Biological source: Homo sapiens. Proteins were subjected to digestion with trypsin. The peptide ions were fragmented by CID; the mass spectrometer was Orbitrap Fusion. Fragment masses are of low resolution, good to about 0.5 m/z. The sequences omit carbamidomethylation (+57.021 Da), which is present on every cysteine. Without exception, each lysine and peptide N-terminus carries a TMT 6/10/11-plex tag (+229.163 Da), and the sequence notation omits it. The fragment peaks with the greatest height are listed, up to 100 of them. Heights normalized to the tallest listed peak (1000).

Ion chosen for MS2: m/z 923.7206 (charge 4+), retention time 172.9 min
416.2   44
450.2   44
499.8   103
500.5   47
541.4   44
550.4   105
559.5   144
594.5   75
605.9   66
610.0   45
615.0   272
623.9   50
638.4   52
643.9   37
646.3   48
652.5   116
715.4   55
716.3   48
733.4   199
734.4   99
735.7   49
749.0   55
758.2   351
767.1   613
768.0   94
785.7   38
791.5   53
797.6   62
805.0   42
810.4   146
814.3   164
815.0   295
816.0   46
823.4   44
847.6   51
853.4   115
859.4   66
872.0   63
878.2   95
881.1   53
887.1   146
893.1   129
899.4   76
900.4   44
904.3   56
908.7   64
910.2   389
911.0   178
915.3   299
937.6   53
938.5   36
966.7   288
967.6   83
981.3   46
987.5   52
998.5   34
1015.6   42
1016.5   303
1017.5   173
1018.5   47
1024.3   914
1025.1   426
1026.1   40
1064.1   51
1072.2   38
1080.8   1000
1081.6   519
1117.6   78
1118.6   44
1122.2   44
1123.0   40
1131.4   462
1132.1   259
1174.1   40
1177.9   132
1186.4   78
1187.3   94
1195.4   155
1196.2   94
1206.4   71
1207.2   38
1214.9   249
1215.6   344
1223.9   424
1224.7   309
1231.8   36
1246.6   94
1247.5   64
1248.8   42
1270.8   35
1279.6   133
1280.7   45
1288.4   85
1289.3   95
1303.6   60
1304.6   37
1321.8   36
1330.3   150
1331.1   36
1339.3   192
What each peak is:
910.2: y16 2+
966.7: y17 2+
1024.3: y18 2+
1080.8: y19 2+
1195.4: y21 2+
1223.9: y22 2+
1288.4: y23 2+
893.1: y24 3+
646.3: b4
733.4: b5
1016.5: b8
1117.6: b9
1246.6: b10
1303.6: b11
652.5: b11 2+
767.1: b13 2+
998.5: b8-H2O
559.5: b3 or b9 2+
1131.4: y9 or y20 2+
734.4: b5 isotope
1017.5: b8 isotope
1118.6: b9 isotope
1247.5: b10 isotope
1304.6: b11 isotope
Best hit: IESSSPSVTEGQTLDLNCVVAGSAHAQVTWYR (high)
Modified residues: only the fixed ones
Formula: C156[13C]4H252N43[15N]O54S
Calculated monoisotopic mass: 3690.8151 Da
Intensity explained: 43%
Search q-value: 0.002
Protein: Basement membrane-specific heparan sulfate proteoglycan core protein (HSPG2, P98160)
Location: 2055-2086
Observed mass: 3690.853 Da